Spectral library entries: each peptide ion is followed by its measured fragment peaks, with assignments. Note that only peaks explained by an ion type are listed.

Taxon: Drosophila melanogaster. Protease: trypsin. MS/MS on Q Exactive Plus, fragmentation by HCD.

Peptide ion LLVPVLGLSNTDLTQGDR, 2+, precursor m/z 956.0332
169.13 249 int(VP-CO)
175.12 161 y1
197.13 311 int(VP)
199.18 265 a2
215.14 33 int(LT)
227.18 619 b2
310.21 211 int(LVP)
326.24 101 b3
347.17 57 y3
367.23 107 int(PVLG)
423.30 135 b4
475.23 30 y4
480.32 119 int(PVLGL)
522.37 58 b5
576.27 76 y5
635.45 52 b6
689.36 120 y6
692.47 35 b7
695.35 122 y13^2+
784.40 88 y15-H2O^2+
784.90 105 y15-NH3^2+
793.41 999 y15^2+
804.38 77 y7
842.95 122 y16^2+
905.43 83 y8
1019.48 144 y9
1106.51 407 y10
1219.59 142 y11
1259.59 37 y12-NH3
1276.61 662 y12
1389.70 326 y13
1488.77 66 y14
1585.82 543 y15
Est. probability: 99%

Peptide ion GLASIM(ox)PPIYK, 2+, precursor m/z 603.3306
84.08 153 Imm-K-NH3
86.10 999 Imm-L/I
129.10 281 y1-H2O
136.08 72 Imm-Y
143.12 586 a2
147.11 62 y1
171.11 495 b2
242.15 98 b3
308.20 57 int(PPI)
310.18 59 y2
311.17 98 b4-H2O
329.18 60 b4
382.70 54 y6^2+
617.37 691 y5
700.40 63 y6-CH4SO
764.40 292 y6
877.49 101 y7
900.52 60 y8-CH4SO
964.52 177 y8
971.55 88 y9-CH4SO
1035.55 182 y9
Est. probability: 99%

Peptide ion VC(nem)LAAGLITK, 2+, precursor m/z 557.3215
84.08 89 Imm-K-NH3
86.10 974 Imm-L/I
129.10 235 y1-H2O
143.12 165 int(GL-CO)
147.11 128 y1
171.11 74 int(GL)
197.13 101 int(IT-H2O)
215.14 140 int(IT)
230.15 62 y2-H2O
248.16 183 y2
300.14 748 a2
313.19 104 int(LAAG)
314.15 239 int(C(nem)L-CO)
328.13 685 b2
342.15 78 int(C(nem)L)
361.24 132 y3
413.19 78 int(C(nem)LA)
413.23 93 a3
441.22 79 b3
507.79 90 y9^2+
512.25 42 b4
531.35 169 y5
602.39 397 y6
673.42 777 y7
786.51 999 y8
1014.56 288 y9
Est. probability: 99%